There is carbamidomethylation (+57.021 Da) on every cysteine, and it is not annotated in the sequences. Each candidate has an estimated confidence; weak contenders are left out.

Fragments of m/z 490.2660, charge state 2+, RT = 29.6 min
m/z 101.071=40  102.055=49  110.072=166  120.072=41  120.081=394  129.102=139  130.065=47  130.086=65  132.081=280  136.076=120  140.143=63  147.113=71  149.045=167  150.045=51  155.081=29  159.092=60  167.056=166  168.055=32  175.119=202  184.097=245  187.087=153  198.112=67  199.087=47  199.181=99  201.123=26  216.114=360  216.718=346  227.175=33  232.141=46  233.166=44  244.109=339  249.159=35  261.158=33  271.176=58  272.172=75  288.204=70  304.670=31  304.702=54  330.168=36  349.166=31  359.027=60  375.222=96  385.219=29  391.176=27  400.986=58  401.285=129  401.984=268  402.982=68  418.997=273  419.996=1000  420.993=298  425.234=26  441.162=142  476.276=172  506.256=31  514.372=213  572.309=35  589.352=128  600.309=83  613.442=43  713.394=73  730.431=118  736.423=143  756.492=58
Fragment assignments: 120.081 (F immonium) | 216.114 (a_2) | 244.109 (b_2) | 476.276 (y_3) | 736.423 (y_5) | 129.102 (y_1-18) | 589.352 (y_4) | 375.222 (y_2) | 147.113 (y_1) | 130.086 (y_1-17) | 159.092 (W immonium) | 391.176 (b_3)
Proposed sequence: GWFLTK(succ)K
Match confidence: highly likely, 90%
Error: -0.0 ppm | Intensity explained: 25% | Peptide ends: one end was not made by the enzyme | Stretches of unproven order: G1-W2

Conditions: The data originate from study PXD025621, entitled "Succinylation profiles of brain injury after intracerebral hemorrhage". Sampled organism(s): Mus musculus. The study asks how lysine succinylation of brain proteins changes after intracerebral hemorrhage in mice. Hemorrhage was induced by collagenase injection into the left striatum, with saline-injected sham controls. Brain tissue was taken 3 days later for label-free quantitative succinylproteomics, with three biological replicates per group. Conditions of this sample: strain: C57BL/6; material: brain tissue; treatment: sham (saline injection); time: 3 days after surgery; extract: succinyllysine-enriched peptides. Proteins were subjected to digestion with trypsin. The instrument in this experiment was Q Exactive HF; ions were fragmented by HCD.